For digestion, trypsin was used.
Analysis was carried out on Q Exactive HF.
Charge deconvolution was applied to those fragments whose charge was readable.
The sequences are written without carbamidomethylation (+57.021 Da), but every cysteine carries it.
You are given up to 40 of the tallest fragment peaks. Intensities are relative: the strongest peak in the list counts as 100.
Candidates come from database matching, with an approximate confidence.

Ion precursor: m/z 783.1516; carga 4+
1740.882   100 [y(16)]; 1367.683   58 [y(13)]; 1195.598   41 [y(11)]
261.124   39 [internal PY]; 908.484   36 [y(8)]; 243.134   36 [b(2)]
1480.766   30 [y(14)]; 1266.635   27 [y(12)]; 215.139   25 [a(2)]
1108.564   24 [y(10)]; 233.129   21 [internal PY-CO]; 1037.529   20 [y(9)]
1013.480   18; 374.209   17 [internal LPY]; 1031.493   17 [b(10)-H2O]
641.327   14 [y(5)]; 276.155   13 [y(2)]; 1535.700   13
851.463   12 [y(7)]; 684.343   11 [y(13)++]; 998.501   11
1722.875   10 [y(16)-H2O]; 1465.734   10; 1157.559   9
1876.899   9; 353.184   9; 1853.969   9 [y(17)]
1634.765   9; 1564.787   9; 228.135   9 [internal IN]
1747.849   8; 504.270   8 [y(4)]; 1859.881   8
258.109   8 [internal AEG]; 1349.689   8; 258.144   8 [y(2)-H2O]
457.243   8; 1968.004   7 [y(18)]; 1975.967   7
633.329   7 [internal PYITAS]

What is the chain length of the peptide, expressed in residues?
29 residues long.

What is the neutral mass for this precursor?
By the relation M = (m/z − 1.00728) × 4, M is 3128.577 Da.

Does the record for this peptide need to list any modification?
No modification to report.

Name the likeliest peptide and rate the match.
IELSSSTETTINLPYITASAEGPLHLDEK, 99%

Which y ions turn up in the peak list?
y2, y4, y5, y7, y8, y9, y10, y11, y12, y13, y14, y16, y17 and y18.

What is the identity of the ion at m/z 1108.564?
The annotation at m/z 1108.564 is y(10), which stands for the last 10 residues (AEGPLHLDEK), charge 1+.